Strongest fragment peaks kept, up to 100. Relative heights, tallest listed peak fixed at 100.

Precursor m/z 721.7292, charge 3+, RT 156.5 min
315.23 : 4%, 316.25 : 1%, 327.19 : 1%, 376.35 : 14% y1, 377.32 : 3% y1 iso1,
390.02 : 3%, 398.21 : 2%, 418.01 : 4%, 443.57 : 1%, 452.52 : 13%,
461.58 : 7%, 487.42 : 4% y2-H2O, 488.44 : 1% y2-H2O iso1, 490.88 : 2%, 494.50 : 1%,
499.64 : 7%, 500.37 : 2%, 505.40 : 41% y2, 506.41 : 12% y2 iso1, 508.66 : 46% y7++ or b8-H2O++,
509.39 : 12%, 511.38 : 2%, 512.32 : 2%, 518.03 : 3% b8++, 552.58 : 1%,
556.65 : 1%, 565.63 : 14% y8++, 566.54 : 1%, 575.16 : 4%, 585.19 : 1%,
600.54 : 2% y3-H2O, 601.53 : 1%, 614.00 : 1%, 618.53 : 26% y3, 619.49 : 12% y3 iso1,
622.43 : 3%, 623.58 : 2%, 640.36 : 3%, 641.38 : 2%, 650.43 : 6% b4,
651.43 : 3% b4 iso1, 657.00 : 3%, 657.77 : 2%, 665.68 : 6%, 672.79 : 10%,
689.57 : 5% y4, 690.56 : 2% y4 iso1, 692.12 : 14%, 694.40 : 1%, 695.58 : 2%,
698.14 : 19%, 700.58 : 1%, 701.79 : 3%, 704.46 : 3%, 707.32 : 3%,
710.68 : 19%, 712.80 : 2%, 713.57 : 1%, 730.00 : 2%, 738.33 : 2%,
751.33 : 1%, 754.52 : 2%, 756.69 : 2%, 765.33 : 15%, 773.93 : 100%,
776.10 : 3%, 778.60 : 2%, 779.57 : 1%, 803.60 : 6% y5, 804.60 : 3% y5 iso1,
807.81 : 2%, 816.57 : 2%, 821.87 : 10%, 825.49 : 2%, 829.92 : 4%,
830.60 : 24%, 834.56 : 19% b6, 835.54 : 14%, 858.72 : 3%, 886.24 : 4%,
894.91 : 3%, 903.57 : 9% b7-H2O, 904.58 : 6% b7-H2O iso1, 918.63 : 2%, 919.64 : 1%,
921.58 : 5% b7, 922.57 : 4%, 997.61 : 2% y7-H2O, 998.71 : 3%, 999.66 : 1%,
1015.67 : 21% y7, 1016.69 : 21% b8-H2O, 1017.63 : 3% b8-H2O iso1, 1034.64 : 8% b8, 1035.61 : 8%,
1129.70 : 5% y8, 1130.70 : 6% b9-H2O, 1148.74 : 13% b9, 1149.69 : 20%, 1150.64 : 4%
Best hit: [TMT6plex]-GTFDAISLNPDNAIEK[TMT6plex] [0.99]
Modifications: a TMT 6/10/11-plex tag on the N-terminus and a TMT 6/10/11-plex tag on K16
Chemical formula: C90[13C]8H157N21[15N]2O31
Calculated mass: 2162.1625 Da
Error: +1.5 ppm
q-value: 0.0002
Protein's organism: Homo sapiens
Stretches of unproven order: G1-D4, A5-I6, P10-D11

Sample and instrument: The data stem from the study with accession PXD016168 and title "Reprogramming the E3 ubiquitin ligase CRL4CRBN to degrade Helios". Sample: Homo sapiens. The sample: run type: fraction series; strain: Jurkat; material: cells; health: T-cell acute lymphoblastic leukemia cell line; time: 4 hours; tmt channels: vehicle (DMSO) x3, ALV1 1 µM, ALV2 1 µM; fraction: 18. Protease: trypsin. Instrument and fragmentation method: Orbitrap Fusion Lumos, CID. MS2 resolution: low (0.5 m/z tolerance).